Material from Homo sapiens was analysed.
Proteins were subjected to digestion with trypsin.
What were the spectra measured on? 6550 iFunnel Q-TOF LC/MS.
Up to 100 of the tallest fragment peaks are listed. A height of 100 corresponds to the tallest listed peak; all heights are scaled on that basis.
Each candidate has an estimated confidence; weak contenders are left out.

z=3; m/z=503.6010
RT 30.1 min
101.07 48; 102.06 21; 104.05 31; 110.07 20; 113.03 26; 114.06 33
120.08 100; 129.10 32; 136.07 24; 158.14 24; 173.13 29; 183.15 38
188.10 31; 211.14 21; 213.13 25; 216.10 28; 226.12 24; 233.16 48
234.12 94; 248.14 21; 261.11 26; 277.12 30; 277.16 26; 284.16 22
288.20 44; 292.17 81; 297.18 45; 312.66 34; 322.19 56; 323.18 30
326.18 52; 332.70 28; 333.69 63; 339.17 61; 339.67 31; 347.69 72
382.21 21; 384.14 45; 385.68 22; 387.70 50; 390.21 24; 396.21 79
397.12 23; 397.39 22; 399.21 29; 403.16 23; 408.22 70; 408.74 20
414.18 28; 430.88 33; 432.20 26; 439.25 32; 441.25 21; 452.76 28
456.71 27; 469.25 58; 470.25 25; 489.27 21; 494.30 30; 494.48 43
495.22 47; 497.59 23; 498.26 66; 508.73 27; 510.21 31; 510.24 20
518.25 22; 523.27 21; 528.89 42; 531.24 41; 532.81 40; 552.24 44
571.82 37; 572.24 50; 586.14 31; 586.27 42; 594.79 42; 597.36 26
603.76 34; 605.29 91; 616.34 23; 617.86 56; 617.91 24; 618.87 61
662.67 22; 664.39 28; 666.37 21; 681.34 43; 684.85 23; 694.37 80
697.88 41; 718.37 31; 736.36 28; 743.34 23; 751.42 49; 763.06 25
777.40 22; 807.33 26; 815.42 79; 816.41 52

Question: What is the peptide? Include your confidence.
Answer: AIHFPQPLSDDIR
Reliability: secure, 99%
Alternative assignments: none close

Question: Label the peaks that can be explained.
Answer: {"imm. Q": 101.07, "imm. H": 110.07, "imm. F": 120.08, "y2": 288.20, "b3": 322.19, "b6-17^2": 339.17, "b6^2": 347.69, "b7-17^2": 387.70, "b7^2": 396.21, "y7-18^2": 399.21, "y7^2": 408.22, "b8^2": 452.76, "b4": 469.25, "parent-18^3": 497.59, "HFPQ internal": 510.24, "y4": 518.25, "y5": 605.29, "a6": 666.37, "b6": 694.37, "y6": 718.37, "y7": 815.42}

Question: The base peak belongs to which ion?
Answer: It is imm. F at m/z 120.08: the immonium ion of phenylalanine.

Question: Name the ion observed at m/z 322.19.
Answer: m/z: 322.19 | Ion: b3 | Description: the first 3 residues (AIH), charge 1+